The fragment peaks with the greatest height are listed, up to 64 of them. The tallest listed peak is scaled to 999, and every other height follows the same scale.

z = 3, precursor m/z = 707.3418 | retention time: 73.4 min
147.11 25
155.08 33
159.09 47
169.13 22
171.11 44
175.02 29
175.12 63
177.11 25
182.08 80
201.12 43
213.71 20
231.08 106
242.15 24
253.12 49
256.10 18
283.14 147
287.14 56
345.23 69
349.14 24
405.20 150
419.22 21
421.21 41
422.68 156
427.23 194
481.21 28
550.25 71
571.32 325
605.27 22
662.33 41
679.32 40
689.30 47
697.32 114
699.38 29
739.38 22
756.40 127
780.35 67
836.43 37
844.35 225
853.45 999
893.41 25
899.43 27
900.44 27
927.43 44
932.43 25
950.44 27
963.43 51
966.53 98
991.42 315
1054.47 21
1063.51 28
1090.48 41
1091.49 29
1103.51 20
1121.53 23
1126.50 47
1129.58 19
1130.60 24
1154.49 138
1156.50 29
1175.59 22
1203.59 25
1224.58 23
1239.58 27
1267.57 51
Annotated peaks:
175.12,y1 +R
345.23,y3 +GI
571.32,y5 +PE
699.38,y6 +Q
756.40,y7 +G
853.45,y8 +P
427.23,y8(2+)
966.53,y9 +L
421.21,b4
550.25,b5 +E
697.32,b6 +F
844.35,b7 +M[Oxidation]
991.42,b8 +F
1154.49,b9 +Y
1267.57,b10 +L
739.38,y7-17
836.43,y8-17
679.32,b6-18
780.35,b7-64
927.43,b8-64
963.43,a8
1239.58,a10
155.08,int PG
171.11,int GI
283.14,int PGQ
Possible identities:
1. PPPEEFM[Oxidation]FYLPGQPEGIR 0.99
Mods: oxidation on M7
Precursor error: -2.3 ppm
Matched intensity: 69%
Cleavages seen: 12 of 17
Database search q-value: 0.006
Cleavage: one end was not made by the enzyme
Order not shown by the fragments: P1-E4, P14-E15, G16-I17

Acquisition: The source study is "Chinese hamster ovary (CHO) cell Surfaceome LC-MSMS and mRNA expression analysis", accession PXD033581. Derived from Cricetulus griseus. Sample conditions: strain: CHO cells; material: cells; extract: cell surface capture N-glycopeptides (biotin hydrazide, streptavidin, PNGaseF release). Proteolysis was carried out with trypsin. The experiment used Q Exactive HF-X as its mass spectrometer.